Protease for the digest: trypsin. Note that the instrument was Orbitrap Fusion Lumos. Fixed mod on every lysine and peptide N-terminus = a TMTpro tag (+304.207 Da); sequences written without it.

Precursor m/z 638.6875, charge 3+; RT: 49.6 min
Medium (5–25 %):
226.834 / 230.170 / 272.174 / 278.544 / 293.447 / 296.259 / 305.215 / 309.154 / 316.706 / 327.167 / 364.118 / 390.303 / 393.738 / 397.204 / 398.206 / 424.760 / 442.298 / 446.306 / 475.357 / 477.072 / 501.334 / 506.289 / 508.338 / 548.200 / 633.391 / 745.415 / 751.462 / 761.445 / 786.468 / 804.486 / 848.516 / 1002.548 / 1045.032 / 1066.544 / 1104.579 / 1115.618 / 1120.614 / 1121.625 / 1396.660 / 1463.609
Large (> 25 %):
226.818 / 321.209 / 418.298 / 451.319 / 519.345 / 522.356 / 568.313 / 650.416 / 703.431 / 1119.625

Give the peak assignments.
451.32 y1 +K, 522.36 y2 +A, 650.42 y3 +Q, 751.46 y4 +T, 848.52 y5 +P, 424.76 y5++, 418.30 b1 +I, 519.35 b2 +T, 703.43 b4 +PS, 1066.54 b7 +TM[Oxidation]D, 633.39 y3-NH3, 501.33 b2-H2O, 786.47 b5-H2O, 1002.55 b7-CH4SO, 390.30 a1, 309.15 PTQ-H2O internal, 327.17 PTQ internal, 364.12 TM[Oxidation]D internal, 398.21 PTQA internal, 548.20 PSTM[Oxidation]D internal, 305.22 intact tag

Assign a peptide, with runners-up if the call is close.
ITPSTM[Oxidation]DPTQAK
Certainty: 99%

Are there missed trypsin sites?
Count: 0.

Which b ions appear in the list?
b1, b2, b4 and b7.